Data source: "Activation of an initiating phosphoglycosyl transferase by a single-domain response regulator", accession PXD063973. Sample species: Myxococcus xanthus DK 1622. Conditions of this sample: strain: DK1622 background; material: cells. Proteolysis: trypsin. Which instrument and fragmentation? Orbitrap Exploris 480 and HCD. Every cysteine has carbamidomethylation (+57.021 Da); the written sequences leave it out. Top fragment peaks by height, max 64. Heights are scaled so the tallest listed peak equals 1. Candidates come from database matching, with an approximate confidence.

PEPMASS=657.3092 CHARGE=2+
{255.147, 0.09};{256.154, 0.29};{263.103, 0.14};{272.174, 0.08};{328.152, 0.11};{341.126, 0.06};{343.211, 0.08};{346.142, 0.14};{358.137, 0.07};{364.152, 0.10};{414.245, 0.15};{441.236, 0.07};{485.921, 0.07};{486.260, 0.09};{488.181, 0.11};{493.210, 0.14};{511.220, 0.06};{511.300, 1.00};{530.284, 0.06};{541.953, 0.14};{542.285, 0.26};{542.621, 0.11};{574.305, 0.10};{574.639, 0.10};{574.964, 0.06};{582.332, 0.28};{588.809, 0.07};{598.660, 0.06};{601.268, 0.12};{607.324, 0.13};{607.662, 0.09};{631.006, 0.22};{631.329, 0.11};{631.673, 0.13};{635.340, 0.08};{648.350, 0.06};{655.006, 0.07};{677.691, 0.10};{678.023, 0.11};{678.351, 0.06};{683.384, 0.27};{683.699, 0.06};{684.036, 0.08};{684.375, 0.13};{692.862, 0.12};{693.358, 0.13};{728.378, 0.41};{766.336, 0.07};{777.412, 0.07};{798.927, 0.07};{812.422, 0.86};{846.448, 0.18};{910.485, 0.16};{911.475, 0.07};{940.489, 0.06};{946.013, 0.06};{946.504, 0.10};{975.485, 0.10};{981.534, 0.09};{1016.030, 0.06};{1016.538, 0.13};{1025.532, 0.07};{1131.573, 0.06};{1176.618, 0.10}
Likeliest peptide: DFTFICPTEIA - 75%
Precursor neutral mass: 1312.604 Da
Fragment assignments:
530.284	y5
263.103	b2
364.152	b3
511.220	b4
346.142	b3-H2O
493.210	b4-H2O
766.336	b6-H2O